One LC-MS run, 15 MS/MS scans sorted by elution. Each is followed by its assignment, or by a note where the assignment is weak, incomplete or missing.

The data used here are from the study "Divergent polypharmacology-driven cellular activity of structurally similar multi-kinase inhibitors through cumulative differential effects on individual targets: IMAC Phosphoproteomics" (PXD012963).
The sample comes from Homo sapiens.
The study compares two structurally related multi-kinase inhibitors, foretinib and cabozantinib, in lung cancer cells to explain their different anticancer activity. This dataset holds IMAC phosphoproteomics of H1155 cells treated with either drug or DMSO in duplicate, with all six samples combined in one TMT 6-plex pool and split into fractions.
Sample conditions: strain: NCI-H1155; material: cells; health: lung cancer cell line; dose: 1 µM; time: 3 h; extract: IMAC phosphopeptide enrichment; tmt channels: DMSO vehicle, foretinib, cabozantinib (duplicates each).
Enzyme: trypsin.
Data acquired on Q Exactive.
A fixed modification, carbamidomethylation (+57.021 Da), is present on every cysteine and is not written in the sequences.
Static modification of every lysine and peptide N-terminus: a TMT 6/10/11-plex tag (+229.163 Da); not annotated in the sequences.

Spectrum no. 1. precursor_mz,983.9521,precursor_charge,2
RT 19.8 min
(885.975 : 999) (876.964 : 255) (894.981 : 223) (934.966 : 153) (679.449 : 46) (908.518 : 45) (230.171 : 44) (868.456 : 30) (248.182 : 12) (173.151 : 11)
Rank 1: S(+79.97)RSHS(+79.97)DNDRFK (confidence 0.20); else SRS(+79.97)HS(+79.97)DNDRFK (confidence 0.20); else S(+79.97)RS(+79.97)HSDNDRFK (confidence 0.20)
Fragment matches (top candidate):
| m/z | ion |
|---|---|
| 230.17 | tag ion |
| 679.45 | y3 |
| 908.52 | y5 |
| 934.97 | p-H3PO4++ |

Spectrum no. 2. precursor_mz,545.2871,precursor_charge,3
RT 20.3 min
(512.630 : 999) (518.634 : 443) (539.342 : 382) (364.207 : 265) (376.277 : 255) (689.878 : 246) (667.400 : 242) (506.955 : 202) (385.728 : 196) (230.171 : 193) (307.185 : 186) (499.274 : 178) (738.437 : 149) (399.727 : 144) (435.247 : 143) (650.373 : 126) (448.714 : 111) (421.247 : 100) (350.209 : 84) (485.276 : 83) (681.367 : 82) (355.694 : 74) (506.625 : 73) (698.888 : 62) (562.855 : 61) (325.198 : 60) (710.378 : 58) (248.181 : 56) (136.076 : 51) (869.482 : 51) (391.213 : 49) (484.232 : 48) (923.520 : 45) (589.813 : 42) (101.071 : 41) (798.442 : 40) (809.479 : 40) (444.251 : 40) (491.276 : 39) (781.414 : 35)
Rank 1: RTGS(+79.97)NAAQYK (confidence 0.90); else RT(+79.97)GSNAAQYK (confidence 0.10)
PTMs: phosphorylation on S4
Backbone bonds with an ion: 6 of 9
Protein match: Actin filament-associated protein 1 (AFAP1, Q8N556)
Position in protein: 545-554
Fragment matches (top candidate):
| m/z | ion |
|---|---|
| 101.07 | immonium Q |
| 136.08 | immonium Y |
| 230.17 | tag ion |
| 307.19 | b4-H3PO4++ |
| 364.21 | b5-H3PO4++ |
| 376.28 | y1 |
| 399.73 | b6-H3PO4++ |
| 435.25 | b7-H3PO4++ |
| 448.71 | b6++ |
| 484.23 | b7++ |
| 499.27 | b8-H3PO4++ |
| 512.63 | p-H3PO4+++ |
| 539.34 | y2 |
| 650.37 | y3-NH3 |
| 667.40 | y3 |
| 738.44 | y4 |
| 798.44 | b6-H3PO4 |
| 809.48 | y5 |
| 869.48 | b7-H3PO4 |
| 923.52 | y6 |

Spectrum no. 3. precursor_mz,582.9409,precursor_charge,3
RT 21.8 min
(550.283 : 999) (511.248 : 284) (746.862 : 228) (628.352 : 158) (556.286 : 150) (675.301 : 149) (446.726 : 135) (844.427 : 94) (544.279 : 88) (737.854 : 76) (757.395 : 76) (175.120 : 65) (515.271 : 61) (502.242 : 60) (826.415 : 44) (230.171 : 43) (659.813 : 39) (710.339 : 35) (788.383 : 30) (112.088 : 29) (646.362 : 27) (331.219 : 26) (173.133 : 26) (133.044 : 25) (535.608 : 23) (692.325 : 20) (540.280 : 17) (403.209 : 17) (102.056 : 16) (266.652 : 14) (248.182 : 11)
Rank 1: TLS(+79.97)DESICSNRR (confidence 0.65); else TLSDES(+79.97)ICSNRR (confidence 0.20); else T(+79.97)LSDESICSNRR (confidence 0.15)
Protein match: Signal-induced proliferation-associated 1-like protein 2 (SIPA1L2, Q9P2F8)
Position in protein: 1486-1497
Fragment matches (top candidate):
| m/z | ion |
|---|---|
| 102.06 | immonium E |
| 112.09 | immonium R-NH3 |
| 133.04 | immonium C(cam) |
| 175.12 | y1 |
| 230.17 | tag ion |
| 266.65 | y4++ |
| 331.22 | b1 |
| 403.21 | y6++ |
| 446.73 | y7++ |
| 502.24 | y8-H2O++ |
| 511.25 | y8++ |
| 515.27 | y4-NH3 |
| 550.28 | p-H3PO4+++ |
| 628.35 | b4-H3PO4 |
| 659.81 | y11-H3PO4++ |
| 675.30 | y5-NH3 |
| 692.33 | y5 |
| 757.40 | b5-H3PO4 |
| 788.38 | y6-NH3 |
| 844.43 | b6-H3PO4 |

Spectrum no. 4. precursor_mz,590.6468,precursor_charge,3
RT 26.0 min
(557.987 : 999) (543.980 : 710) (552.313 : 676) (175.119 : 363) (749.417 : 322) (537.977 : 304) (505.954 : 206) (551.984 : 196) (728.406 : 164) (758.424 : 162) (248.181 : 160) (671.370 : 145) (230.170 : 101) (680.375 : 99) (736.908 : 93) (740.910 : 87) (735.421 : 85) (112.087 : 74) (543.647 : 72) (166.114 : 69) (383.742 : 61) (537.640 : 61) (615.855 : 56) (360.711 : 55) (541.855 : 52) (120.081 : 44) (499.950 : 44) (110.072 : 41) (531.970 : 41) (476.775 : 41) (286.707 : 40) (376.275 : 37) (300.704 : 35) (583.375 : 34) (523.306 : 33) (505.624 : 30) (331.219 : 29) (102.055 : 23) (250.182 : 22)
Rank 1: IRTPS(+79.97)GEFLERR (confidence 0.70); else IRT(+79.97)PSGEFLERR (confidence 0.25)
Protein match: FAS-associated factor 1 (FAF1, Q9UNN5)
Position in protein: 578-589
Fragment matches (top candidate):
| m/z | ion |
|---|---|
| 102.06 | immonium E |
| 112.09 | immonium R-NH3 |
| 120.08 | immonium F |
| 166.11 | y2++ |
| 175.12 | y1 |
| 230.17 | tag ion |
| 250.18 | b2++ |
| 300.70 | b3++ |
| 331.22 | y2 |
| 360.71 | y5++ |
| 383.74 | b5-H3PO4++ |
| 476.78 | b7-H3PO4++ |
| 557.99 | p-H3PO4+++ |
| 583.38 | b3-NH3 |
| 671.37 | b10-H3PO4++ |
| 749.42 | b11-H3PO4++ |

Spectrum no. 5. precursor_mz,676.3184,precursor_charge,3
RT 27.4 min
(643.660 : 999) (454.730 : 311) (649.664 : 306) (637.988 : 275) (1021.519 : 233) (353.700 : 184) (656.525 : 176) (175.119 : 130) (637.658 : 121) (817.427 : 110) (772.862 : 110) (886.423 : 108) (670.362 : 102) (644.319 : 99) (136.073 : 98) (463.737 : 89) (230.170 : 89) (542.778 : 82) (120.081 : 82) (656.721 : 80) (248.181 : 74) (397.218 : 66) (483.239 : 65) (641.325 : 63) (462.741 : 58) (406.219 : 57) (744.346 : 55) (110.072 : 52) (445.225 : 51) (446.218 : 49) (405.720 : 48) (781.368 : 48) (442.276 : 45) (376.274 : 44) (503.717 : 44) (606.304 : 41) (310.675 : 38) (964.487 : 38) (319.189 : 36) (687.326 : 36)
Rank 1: RHNS(+79.97)SDGFFNNGPLR (confidence 0.95); else RHNSS(+79.97)DGFFNNGPLR (confidence 0.05)
PTMs: phosphorylation on S4
Backbone bonds with an ion: 6 of 14
Protein match: Vasculin-like protein 1 (GPBP1L1, Q9HC44)
Position in protein: 46-60
Fragment matches (top candidate):
| m/z | ion |
|---|---|
| 110.07 | immonium H |
| 120.08 | immonium F |
| 175.12 | y1 |
| 230.17 | tag ion |
| 310.68 | b3-NH3++ |
| 319.19 | b3++ |
| 353.70 | b4-H3PO4++ |
| 397.22 | b5-H3PO4++ |
| 442.28 | y4 |
| 454.73 | b6-H3PO4++ |
| 483.24 | b7-H3PO4++ |
| 503.72 | b6++ |
| 643.66 | p-H3PO4+++ |
| 670.36 | y6 |
| 687.33 | b10-H3PO4++ |
| 744.35 | b11-H3PO4++ |
| 772.86 | b12-H3PO4++ |
| 817.43 | y7 |
| 1021.52 | y9 |

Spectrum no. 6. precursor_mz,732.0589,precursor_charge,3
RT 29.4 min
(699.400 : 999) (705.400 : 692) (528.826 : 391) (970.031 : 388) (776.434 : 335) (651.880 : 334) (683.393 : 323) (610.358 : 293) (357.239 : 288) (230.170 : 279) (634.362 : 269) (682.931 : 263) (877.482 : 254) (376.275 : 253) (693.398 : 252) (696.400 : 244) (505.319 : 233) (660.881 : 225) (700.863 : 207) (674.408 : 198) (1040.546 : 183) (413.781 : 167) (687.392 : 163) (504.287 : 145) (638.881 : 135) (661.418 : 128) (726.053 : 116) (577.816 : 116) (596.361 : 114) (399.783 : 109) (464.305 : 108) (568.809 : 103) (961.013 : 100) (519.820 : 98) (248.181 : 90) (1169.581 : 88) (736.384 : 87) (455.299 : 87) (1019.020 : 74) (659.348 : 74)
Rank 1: KGS(+79.97)ITEYTAAEEK (confidence 0.99)
PTMs: phosphorylation on S3
Backbone bonds with an ion: 8 of 12
Protein match: BCL2/adenovirus E1B 19 kDa protein-interacting protein 2 (BNIP2, Q12982)
Position in protein: 112-124
Fragment matches:
| m/z | ion |
|---|---|
| 230.17 | tag ion |
| 357.24 | b3-H3PO4++ |
| 376.28 | y1 |
| 413.78 | b4-H3PO4++ |
| 464.31 | b5-H3PO4++ |
| 504.29 | b5-H2O++ |
| 505.32 | y2 |
| 528.83 | b6-H3PO4++ |
| 568.81 | b6-H2O++ |
| 577.82 | b6++ |
| 610.36 | b7-H3PO4++ |
| 634.36 | y3 |
| 659.35 | b7++ |
| 660.88 | b8-H3PO4++ |
| 687.39 | y4-H2O |
| 696.40 | b9-H3PO4++ |
| 699.40 | p-H3PO4+++ |
| 700.86 | b8-H2O++ |
| 705.40 | y4 |
| 726.05 | p-H2O+++ |
| 736.38 | b9-H2O++ |
| 776.43 | y5 |
| 877.48 | y6 |
| 1040.55 | y7 |
| 1169.58 | y8 |

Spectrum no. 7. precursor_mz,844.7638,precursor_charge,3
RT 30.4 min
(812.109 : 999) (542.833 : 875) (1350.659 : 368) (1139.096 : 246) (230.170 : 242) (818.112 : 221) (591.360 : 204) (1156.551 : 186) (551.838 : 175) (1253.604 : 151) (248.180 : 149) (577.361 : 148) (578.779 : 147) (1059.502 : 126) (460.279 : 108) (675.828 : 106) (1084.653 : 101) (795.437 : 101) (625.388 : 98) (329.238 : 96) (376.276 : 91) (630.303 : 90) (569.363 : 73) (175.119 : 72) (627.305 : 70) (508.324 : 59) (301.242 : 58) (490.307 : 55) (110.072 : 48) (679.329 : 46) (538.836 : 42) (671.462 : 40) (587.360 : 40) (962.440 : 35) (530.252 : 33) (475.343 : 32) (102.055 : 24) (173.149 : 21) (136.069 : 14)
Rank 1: VMPTKS(+79.97)PPPPGGGNLGMNSR (confidence 0.90)
PTMs: phosphorylation on S6
Backbone bonds with an ion: 9 of 19
Protein match: Myocyte-specific enhancer factor 2A (MEF2A, Q02078)
Position in protein: 250-269
Fragment matches:
| m/z | ion |
|---|---|
| 175.12 | y1 |
| 230.17 | tag ion |
| 301.24 | a1 |
| 329.24 | b1 |
| 460.28 | b2 |
| 508.32 | b5++ |
| 530.25 | y11++ |
| 542.83 | b6-H3PO4++ |
| 578.78 | y12++ |
| 591.36 | b7-H3PO4++ |
| 627.31 | y13++ |
| 675.83 | y14++ |
| 812.11 | p-H3PO4+++ |
| 962.44 | y10 |
| 1059.50 | y11 |
| 1084.65 | b6-H3PO4 |
| 1156.55 | y12 |
| 1253.60 | y13 |
| 1350.66 | y14 |

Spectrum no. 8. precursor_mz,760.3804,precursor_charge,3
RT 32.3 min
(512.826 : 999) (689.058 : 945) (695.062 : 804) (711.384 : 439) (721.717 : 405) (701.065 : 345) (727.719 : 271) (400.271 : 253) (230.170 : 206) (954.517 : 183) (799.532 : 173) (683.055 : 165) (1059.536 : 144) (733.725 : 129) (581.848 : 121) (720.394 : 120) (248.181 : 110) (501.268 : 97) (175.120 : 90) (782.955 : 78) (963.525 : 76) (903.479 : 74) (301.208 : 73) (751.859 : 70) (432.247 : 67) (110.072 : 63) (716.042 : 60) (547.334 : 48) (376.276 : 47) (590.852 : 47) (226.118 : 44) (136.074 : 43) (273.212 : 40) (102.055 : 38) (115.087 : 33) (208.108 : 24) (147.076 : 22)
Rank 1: AMS(+79.97)TTSISS(+79.97)PQPGKLR (confidence 0.65); else AMST(+79.97)TSISS(+79.97)PQPGKLR (confidence 0.10); else AMSTTS(+79.97)ISS(+79.97)PQPGKLR (confidence 0.10); else AMSTT(+79.97)SISS(+79.97)PQPGKLR (confidence 0.05)
Protein match: Drebrin-like protein (DBNL, Q9UJU6)
Position in protein: 267-282
Fragment matches (top candidate):
| m/z | ion |
|---|---|
| 175.12 | y1 |
| 230.17 | tag ion |
| 273.21 | a1 |
| 301.21 | b1 |
| 400.27 | y5++ |
| 432.25 | b2 |
| 501.27 | b3-H3PO4 |
| 512.83 | y7++ |
| 547.33 | y8-H3PO4++ |
| 590.85 | y9-H3PO4++ |
| 727.72 | p-H3PO4+++ |
| 799.53 | y5 |
| 903.48 | b7-H3PO4 |

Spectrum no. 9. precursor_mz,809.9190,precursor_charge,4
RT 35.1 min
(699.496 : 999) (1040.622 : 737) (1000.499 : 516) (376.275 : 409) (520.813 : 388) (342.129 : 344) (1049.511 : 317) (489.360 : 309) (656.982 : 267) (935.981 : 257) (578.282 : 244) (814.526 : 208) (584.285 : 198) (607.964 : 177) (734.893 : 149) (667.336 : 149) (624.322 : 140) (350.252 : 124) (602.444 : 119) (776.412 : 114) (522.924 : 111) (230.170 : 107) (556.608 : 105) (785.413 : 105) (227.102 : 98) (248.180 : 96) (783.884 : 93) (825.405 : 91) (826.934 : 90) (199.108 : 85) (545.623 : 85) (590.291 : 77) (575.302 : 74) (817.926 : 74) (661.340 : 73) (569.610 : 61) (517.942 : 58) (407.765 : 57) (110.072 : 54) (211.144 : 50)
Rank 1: KVSGDS(+79.97)SHTETTAEEVPEDPLLK (confidence 0.35); else KVSGDSS(+79.97)HTETTAEEVPEDPLLK (confidence 0.30); else KVS(+79.97)GDSSHTETTAEEVPEDPLLK (confidence 0.20); else KVSGDSSHT(+79.97)ETTAEEVPEDPLLK (confidence 0.10)
Protein match: BCL-6 corepressor (BCOR, Q6W2J9)
Position in protein: 1137-1159
Fragment matches (top candidate):
| m/z | ion |
|---|---|
| 110.07 | immonium H |
| 199.11 | PE-CO internal |
| 211.14 | PL internal |
| 227.10 | PE internal |
| 230.17 | tag ion |
| 342.13 | PED internal |
| 350.25 | y4++ |
| 376.28 | y1 |
| 407.77 | y5++ |
| 489.36 | y2 |
| 520.81 | y7++ |
| 522.92 | b10+++ |
| 556.61 | b11+++ |
| 590.29 | b12+++ |
| 602.44 | y3 |
| 656.98 | b14+++ |
| 699.50 | y4 |
| 734.89 | b10-H3PO4++ |
| 783.88 | b10++ |
| 814.53 | y5 |
| 825.41 | b11-H2O++ |
| 935.98 | b14-H3PO4++ |
| 1000.50 | b15-H3PO4++ |
| 1040.62 | y7 |

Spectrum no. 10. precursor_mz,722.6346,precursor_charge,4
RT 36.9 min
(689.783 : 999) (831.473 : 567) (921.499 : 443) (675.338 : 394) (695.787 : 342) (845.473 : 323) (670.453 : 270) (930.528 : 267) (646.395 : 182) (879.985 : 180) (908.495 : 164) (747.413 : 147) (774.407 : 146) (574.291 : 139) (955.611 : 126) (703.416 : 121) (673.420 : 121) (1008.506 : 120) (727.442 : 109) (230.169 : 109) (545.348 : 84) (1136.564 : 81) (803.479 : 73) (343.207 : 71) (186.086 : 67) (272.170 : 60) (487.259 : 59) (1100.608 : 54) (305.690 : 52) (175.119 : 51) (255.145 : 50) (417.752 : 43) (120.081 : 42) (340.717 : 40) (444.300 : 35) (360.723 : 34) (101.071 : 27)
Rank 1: LTTTGQVTS(+79.97)PVKGASFVTSTNPR (confidence 0.90)
PTMs: phosphorylation on S9
Backbone bonds with an ion: 15 of 22
Protein match: DNA ligase 3 (LIG3, P49916)
Position in protein: 202-224
Fragment matches:
| m/z | ion |
|---|---|
| 101.07 | immonium Q |
| 120.08 | immonium F |
| 175.12 | y1 |
| 186.09 | GQ internal |
| 230.17 | tag ion |
| 255.15 | y2-NH3 |
| 272.17 | y2 |
| 444.30 | b2 |
| 487.26 | y4 |
| 545.35 | b3 |
| 574.29 | y5 |
| 646.40 | b4 |
| 675.34 | y6 |
| 703.42 | b5 |
| 747.41 | y12++ |
| 774.41 | y7 |
| 803.48 | a6 |
| 831.47 | b6 |
| 845.47 | y14++ |
| 879.99 | y15-H3PO4++ |
| 1008.51 | y9 |
| 1100.61 | b9-H3PO4 |
| 1136.56 | y11 |

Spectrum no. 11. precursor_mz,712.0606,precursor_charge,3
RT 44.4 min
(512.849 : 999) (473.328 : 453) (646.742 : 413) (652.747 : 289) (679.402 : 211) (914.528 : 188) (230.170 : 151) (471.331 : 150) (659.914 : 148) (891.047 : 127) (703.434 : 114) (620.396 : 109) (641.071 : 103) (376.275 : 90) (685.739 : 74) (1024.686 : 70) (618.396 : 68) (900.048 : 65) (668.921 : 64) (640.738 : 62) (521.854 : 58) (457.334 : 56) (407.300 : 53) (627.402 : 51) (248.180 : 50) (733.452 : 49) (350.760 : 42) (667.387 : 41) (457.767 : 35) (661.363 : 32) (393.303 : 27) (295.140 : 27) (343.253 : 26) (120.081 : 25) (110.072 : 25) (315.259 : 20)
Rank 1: IKLQT(+79.97)PNT(+79.97)FPK (confidence 0.99)
PTMs: phosphorylation on T5 and phosphorylation on T8
Backbone bonds with an ion: 8 of 10
Protein match: Nucleolar and coiled-body phosphoprotein 1 (NOLC1, Q14978)
Position in protein: 603-613
Fragment matches:
| m/z | ion |
|---|---|
| 120.08 | immonium F |
| 230.17 | tag ion |
| 315.26 | a1 |
| 343.25 | b1 |
| 350.76 | b2++ |
| 376.28 | y1 |
| 407.30 | b3++ |
| 457.77 | y6-H3PO4++ |
| 471.33 | b4++ |
| 473.33 | y2 |
| 512.85 | b5-H3PO4++ |
| 618.40 | b7-H3PO4++ |
| 620.40 | y3 |
| 667.39 | b7++ |
| 679.40 | p-H3PO4+++ |
| 703.43 | y4-H3PO4 |
| 914.53 | y6-H3PO4 |
| 1024.69 | b5-H3PO4 |

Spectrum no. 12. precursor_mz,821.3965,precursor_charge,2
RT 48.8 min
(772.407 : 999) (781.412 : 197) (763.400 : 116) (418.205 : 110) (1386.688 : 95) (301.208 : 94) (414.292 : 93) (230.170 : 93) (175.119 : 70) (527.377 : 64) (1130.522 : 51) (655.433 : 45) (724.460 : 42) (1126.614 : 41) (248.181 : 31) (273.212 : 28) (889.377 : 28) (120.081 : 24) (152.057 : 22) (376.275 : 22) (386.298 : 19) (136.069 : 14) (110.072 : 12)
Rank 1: AILQS(+79.97)WTDNER (confidence 0.85); else AILQSWT(+79.97)DNER (confidence 0.15)
PTMs: phosphorylation on S5
Backbone bonds with an ion: 6 of 10
Protein match: 5-azacytidine-induced protein 2 (AZI2, Q9H6S1)
Position in protein: 314-324
Fragment matches (top candidate):
| m/z | ion |
|---|---|
| 175.12 | y1 |
| 230.17 | tag ion |
| 273.21 | a1 |
| 301.21 | b1 |
| 386.30 | a2 |
| 414.29 | b2 |
| 418.21 | y3 |
| 527.38 | b3 |
| 655.43 | b4 |
| 724.46 | b5-H3PO4 |
| 772.41 | p-H3PO4++ |
| 889.38 | y7-H3PO4 |
| 1126.61 | b8-H3PO4 |
| 1130.52 | y9-H3PO4 |

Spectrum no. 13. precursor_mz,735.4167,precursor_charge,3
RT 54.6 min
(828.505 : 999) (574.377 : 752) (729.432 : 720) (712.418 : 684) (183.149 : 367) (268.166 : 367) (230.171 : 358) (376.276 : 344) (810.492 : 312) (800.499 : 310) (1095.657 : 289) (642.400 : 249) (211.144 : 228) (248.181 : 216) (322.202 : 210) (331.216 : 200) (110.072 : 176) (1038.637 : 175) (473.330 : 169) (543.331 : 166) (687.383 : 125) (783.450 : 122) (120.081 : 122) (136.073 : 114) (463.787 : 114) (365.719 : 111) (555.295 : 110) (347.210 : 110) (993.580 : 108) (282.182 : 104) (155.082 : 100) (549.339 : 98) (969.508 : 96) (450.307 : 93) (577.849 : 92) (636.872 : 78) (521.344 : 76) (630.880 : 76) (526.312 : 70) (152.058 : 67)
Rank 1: TPITSVPLGPLASS(+79.97)PTK (confidence 0.90); else TPITSVPLGPLAS(+79.97)SPTK (confidence 0.05)
PTMs: phosphorylation on S14
Backbone bonds with an ion: 8 of 16
Protein match: Zinc finger homeobox protein 3 (ZFHX3, Q15911)
Position in protein: 413-429
Fragment matches (top candidate):
| m/z | ion |
|---|---|
| 155.08 | GP internal |
| 183.15 | PI-CO internal |
| 211.14 | PI internal |
| 230.17 | tag ion |
| 268.17 | PLG internal |
| 282.18 | PLA internal |
| 322.20 | y4-H3PO4++ |
| 331.22 | b1 |
| 365.72 | y5-H3PO4++ |
| 376.28 | y1 |
| 549.34 | PLGPLA internal |
| 555.30 | y8++ |
| 574.38 | y3 |
| 642.40 | b4 |
| 729.43 | b5 |
| 783.45 | y14-H3PO4++ |
| 810.49 | b6-H2O |
| 828.51 | b6 |
| 1038.64 | b8 |
| 1095.66 | b9 |

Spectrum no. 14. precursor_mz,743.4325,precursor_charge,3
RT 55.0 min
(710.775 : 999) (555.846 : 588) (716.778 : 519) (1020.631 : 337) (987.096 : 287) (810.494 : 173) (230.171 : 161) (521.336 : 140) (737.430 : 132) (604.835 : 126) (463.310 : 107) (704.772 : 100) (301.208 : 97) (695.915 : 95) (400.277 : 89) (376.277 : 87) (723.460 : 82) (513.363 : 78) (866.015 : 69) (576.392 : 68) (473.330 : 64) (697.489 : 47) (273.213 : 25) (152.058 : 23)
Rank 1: AVLIASTRS(+79.97)PISFLSK (confidence 0.98)
PTMs: phosphorylation on S9
Backbone bonds with an ion: 11 of 15
Protein match: [F-actin]-monooxygenase MICAL3 (MICAL3, Q7RTP6)
Position in protein: 641-656
Fragment matches:
| m/z | ion |
|---|---|
| 230.17 | tag ion |
| 273.21 | a1 |
| 301.21 | b1 |
| 376.28 | y1 |
| 400.28 | b2 |
| 463.31 | y2 |
| 513.36 | b3 |
| 521.34 | b8++ |
| 555.85 | b9-H3PO4++ |
| 576.39 | y3 |
| 604.84 | b9++ |
| 697.49 | b5 |
| 710.78 | p-H3PO4+++ |
| 723.46 | y4 |
| 737.43 | p-H2O+++ |
| 810.49 | y5 |
| 1020.63 | y7 |

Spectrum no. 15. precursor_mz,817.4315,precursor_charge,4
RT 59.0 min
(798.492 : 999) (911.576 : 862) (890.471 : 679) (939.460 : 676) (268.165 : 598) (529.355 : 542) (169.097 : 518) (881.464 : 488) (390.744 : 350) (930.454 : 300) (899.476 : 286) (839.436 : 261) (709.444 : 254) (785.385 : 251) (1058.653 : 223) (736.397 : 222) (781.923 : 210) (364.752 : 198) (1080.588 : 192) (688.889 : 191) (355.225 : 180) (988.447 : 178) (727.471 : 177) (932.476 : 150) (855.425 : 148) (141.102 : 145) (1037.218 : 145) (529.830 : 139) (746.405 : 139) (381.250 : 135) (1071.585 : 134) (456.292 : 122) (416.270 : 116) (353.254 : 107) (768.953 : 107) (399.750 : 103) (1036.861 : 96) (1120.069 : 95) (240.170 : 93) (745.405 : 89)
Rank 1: SVLPTAIPAVLPAAS(+79.97)PCSS(+79.97)PKTGLSAR (confidence 0.75); else SVLPTAIPAVLPAAS(+79.97)PCS(+79.97)SPKTGLSAR (confidence 0.15)
Protein match: Serine/threonine-protein kinase D3 (PRKD3, O94806)
Position in protein: 13-39
Fragment matches (top candidate):
| m/z | ion |
|---|---|
| 141.10 | PA-CO internal |
| 169.10 | PA internal |
| 268.17 | PAV internal |
| 381.25 | IPAV internal |
| 416.27 | b2 |
| 529.36 | b3 |
| 529.83 | y8++ |
| 709.44 | b5-H2O |
| 736.40 | y12-H3PO4++ |
| 785.39 | y12++ |
| 798.49 | b6 |
| 911.58 | b7 |
| 939.46 | y16-H3PO4++ |
| 988.45 | y16++ |
| 1058.65 | y8 |